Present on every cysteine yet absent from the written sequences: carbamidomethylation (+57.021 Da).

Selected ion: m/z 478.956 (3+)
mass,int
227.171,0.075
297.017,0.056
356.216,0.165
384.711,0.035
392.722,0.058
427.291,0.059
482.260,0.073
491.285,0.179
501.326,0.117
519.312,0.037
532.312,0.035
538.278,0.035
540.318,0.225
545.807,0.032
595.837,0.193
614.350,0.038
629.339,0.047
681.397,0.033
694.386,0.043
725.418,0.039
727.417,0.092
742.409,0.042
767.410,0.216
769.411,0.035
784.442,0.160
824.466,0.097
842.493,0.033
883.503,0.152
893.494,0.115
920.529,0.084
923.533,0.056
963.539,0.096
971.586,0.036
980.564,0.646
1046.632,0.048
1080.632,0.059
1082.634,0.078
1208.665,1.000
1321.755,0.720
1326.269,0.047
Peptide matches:
1. ILEVPVGPELRGR: 99%
Mods: none
Share of listed intensity explained: 73%
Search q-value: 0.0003
Assignments: 501.326 [y4], 727.417 [y6], 784.442 [y7], 392.722 [y7++], 883.503 [y8], 980.564 [y9], 540.318 [y10++], 1208.665 [y11], 1321.755 [y12], 227.171 [b2], 356.216 [b3], 767.410 [y7-NH3], 963.539 [y9-NH3], 595.837 [y11-H2O++]

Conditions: Proteins were digested with trypsin. Measurements were performed with timsTOF Pro as the instrument.